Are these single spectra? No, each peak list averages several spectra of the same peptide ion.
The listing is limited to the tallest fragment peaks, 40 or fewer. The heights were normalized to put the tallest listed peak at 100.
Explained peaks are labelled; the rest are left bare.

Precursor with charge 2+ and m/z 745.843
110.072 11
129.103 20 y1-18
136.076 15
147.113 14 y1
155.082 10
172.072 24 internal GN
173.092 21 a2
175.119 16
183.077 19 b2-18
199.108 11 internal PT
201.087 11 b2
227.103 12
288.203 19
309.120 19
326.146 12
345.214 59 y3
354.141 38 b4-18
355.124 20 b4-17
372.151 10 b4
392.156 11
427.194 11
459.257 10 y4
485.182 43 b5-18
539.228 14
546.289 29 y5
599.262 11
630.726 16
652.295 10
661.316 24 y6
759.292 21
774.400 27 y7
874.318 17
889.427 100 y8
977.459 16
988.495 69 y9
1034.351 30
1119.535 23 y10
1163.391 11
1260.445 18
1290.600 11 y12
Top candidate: EAGNMVDLDSNPTK (confidence 99%)
Modified residues: none
Molecular formula: C60H99N17O25S
Monoisotopic mass: 1489.6719 Da
Backbone bonds with an ion: 10 of 13
Species: Escherichia coli
Order not fixed by the main ion series: E1-A2, G3-N4, P12-T13

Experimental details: Organism of origin: Escherichia coli. The experiment used HCD for fragmentation.